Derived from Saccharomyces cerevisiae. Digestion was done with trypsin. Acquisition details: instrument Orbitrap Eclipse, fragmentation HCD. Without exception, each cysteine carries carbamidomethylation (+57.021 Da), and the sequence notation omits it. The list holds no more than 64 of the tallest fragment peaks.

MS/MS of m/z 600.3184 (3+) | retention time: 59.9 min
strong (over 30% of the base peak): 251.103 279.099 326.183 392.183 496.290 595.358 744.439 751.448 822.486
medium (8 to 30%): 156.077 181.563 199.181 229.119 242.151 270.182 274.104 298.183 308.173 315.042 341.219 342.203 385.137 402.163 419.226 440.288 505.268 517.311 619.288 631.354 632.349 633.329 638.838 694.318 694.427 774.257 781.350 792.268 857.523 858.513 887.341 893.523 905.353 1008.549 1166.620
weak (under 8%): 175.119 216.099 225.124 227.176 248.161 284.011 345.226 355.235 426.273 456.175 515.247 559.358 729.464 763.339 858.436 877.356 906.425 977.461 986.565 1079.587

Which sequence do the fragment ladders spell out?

For precursor m/z 600.3184 and charge 3+: neutral mass 1797.933 Da.

y series, reading in from the C-terminus, initial value water plus a proton (19.018):
y1 156.077: +137.059 = H
y? 326.183: +170.106 = possibly A + V, or G + L/I
y? 496.290: +170.107 = possibly A + V, or G + L/I
y? 595.358: +99.068 = V
y? 694.427: +99.069 = V
y? 751.448: +57.021 = G
y? 822.486: +71.038 = A
y? 893.523: +71.037 = A
y? 1008.549: +115.026 = D
y? 1079.587: +71.038 = A
y? 1166.620: +87.033 = S
From the final y ion to the whole peptide (MH+): 632.32 = an open gap

b series, reading in from the N-terminus, initial value a proton (1.007):
b2 279.099: +278.092 = possibly D + Y, or F + M, or M + M(+15.99)
b3 392.183: +113.084 = L/I
b4 505.268: +113.085 = L/I
b5 633.329: +128.061 = Q
b? 906.425: +273.096 = possibly C(+57.02) + L/I, or S + W
b? 977.461: +71.036 = A

These singly charged ions give only part of the sequence: [gap 278.092]LLQSADAAGVV[gap 170.107][gap 170.106]H. Mass does not tell L from I, so L stands for either.

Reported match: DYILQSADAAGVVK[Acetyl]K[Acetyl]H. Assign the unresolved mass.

Gap 278.092 -> DY (278.090)
Gap 170.107 -> K[Acetyl] (170.106)
Gap 170.106 -> K[Acetyl] (170.106)
Total: 1797.926 Da calculated, 1797.933 Da from the precursor.

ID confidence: 0.90
What each peak is:
mz,ion
251.103,a2
595.358,y4
751.448,y6
279.099,b2
496.290,y3
326.183,y2
392.183,b3
822.486,y7
1166.620,y11
242.151,internal LQ
694.427,y5
156.077,y1
440.288,internal VK[Acetyl]K[Acetyl]
1008.549,y9
298.183,y4²⁺
341.219,internal K[Acetyl]K[Acetyl]
893.523,y8
199.181,internal IL-CO
505.268,b4
270.182,internal VK[Acetyl]
308.173,y2-H2O
638.838,y12-H2O²⁺
402.163,internal QSAD
633.329,b5
274.104,internal SAD
1079.587,y10
977.461,b9
426.273,internal GVVK[Acetyl]
906.425,b8
227.176,internal IL
355.235,internal ILQ
216.099,internal QS